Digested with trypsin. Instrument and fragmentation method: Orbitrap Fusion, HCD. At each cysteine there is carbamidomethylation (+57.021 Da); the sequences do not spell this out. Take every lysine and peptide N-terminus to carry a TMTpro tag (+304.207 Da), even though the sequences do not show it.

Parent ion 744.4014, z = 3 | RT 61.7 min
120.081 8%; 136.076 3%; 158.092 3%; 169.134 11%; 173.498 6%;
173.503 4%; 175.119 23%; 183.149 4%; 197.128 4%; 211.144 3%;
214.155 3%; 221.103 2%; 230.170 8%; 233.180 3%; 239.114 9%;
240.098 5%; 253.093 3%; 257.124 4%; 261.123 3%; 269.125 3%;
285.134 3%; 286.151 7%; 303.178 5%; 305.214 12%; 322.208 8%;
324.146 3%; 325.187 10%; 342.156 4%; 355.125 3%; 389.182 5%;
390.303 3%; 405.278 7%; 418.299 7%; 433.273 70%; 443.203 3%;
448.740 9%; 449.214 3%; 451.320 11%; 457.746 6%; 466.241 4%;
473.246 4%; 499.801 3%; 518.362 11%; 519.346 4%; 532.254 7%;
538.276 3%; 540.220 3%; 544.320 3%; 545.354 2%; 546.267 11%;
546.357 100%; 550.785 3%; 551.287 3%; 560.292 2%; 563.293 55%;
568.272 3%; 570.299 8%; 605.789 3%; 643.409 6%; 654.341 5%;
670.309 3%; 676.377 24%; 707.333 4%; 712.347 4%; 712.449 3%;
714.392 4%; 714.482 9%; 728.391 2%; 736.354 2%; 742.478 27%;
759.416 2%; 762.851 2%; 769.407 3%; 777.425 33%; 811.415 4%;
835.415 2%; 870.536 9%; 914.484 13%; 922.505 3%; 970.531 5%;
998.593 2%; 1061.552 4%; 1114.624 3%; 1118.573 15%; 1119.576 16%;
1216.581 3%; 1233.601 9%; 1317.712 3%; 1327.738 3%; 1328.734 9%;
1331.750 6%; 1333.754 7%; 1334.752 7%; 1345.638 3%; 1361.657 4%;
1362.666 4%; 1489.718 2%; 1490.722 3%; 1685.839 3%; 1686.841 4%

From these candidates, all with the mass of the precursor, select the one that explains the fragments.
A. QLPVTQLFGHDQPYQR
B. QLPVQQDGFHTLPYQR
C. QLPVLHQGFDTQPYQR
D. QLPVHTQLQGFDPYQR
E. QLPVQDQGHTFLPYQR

Select B (QLPVQQDGFHTLPYQR). Count the b and y ions that match: 10 for A, 21 for B, 10 for C, 10 for D and 15 for E.

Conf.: 99%
Assigned peaks: 120.081 [Imm-F], 136.076 [Imm-Y], 158.092 [y1-NH3], 169.134 [int(PV-CO)], 175.119 [y1], 183.149 [int(LP-CO)], 197.128 [int(PV)], 211.144 [int(LP)], 221.103 [int(HT-H2O)], 239.114 [int(HT)], 257.124 [int(QQ)], 261.123 [int(PY)], 285.134 [int(FH)], 286.151 [y2-NH3], 303.178 [y2], 305.214 [whole tag], 325.187 [int(PVQ)], 342.156 [int(GFH)], 389.182 [int(PYQ)], 405.278 [a1], 433.273 [b1], 443.203 [int(GFHT)], 448.740 [y7-H2O 2+], 449.214 [y3-NH3], 457.746 [y7 2+], 466.241 [y3], 518.362 [a2], 546.267 [y4-NH3], 546.357 [b2], 550.785 [y9-H2O 2+], 551.287 [y9-H2O 2+ iso1], 563.293 [y4], 568.272 [int(PVQQD)], 643.409 [b3], 676.377 [y5], 714.482 [a4], 736.354 [y12-H2O 2+], 742.478 [b4], 759.416 [y6-H2O], 769.407 [b11-H2O 2+], 777.425 [y6], 870.536 [b5], 914.484 [y7], 998.593 [b6], 1061.552 [y8], 1118.573 [y9], 1119.576 [y9 iso1], 1216.581 [y10-NH3], 1233.601 [y10], 1317.712 [b9], 1361.657 [y11], 1362.666 [y11 iso1], 1489.718 [y12], 1490.722 [y12 iso1], 1685.839 [y14], 1686.841 [y14 iso1]